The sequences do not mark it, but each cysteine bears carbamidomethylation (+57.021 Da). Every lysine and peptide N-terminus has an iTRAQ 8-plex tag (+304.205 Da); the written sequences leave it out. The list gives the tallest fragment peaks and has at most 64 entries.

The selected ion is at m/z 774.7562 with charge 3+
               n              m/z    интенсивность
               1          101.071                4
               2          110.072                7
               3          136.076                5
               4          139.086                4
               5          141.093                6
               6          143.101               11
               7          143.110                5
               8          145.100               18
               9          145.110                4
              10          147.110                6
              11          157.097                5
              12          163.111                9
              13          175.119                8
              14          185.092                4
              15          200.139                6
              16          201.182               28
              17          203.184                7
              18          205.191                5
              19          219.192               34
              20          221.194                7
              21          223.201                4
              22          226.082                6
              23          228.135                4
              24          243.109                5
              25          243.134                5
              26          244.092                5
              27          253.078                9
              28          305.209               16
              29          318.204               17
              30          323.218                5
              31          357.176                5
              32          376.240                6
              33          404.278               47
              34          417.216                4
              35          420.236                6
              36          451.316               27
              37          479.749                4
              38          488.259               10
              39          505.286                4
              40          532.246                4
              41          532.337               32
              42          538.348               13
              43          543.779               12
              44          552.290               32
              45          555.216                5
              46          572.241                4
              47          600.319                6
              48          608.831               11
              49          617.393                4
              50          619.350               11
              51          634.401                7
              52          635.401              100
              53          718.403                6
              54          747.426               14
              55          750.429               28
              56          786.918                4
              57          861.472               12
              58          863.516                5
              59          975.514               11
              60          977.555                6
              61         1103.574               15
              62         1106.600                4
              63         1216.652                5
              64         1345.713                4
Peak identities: 451.316 is y1 +K, 538.348 is y2 +S, 635.401 is y3 +P, 318.204 is y3²⁺, 750.429 is y4 +D, 863.516 is y5 +I, 977.555 is y6 +N, 1106.600 is y7 +E, 404.278 is b1 +V, 532.337 is b2 +Q, 747.426 is b4 +SQ, 861.472 is b5 +N, 975.514 is b6 +N, 1103.574 is b7 +Q, 1216.652 is b8 +L, 1345.713 is b9 +E, 617.393 is y3-H2O, 157.097 is internal-PS-CO, 185.092 is internal-PS, 200.139 is internal-NI-CO, 226.082 is internal-EN-H2O, 228.135 is internal-NI, 243.109 is internal-QN, 243.134 is internal-LE, 244.092 is internal-EN, 357.176 is internal-LEN, 101.071 is Imm-Q, 305.209 is cleaved tag
Ranked matches:
* VQSQNNQLENIDPSK, near certain, 99%
Modifications: only the fixed ones | Precursor error: +1.3 ppm | Matched intensity: 56% | From protein: Uncharacterized protein (C7M84_006261, A0A423TFQ5) | Species: Penaeus vannamei | Stretches of unproven order: S3-Q4

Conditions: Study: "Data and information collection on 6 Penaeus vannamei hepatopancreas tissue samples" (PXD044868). Organism(s): Penaeus vannamei. Conditions of this sample: material: hepatopancreas; treatment: white spot syndrome virus infection; time: 12 h post infection. Peptides were produced with trypsin as the protease. Spectra were acquired on Q Exactive HF.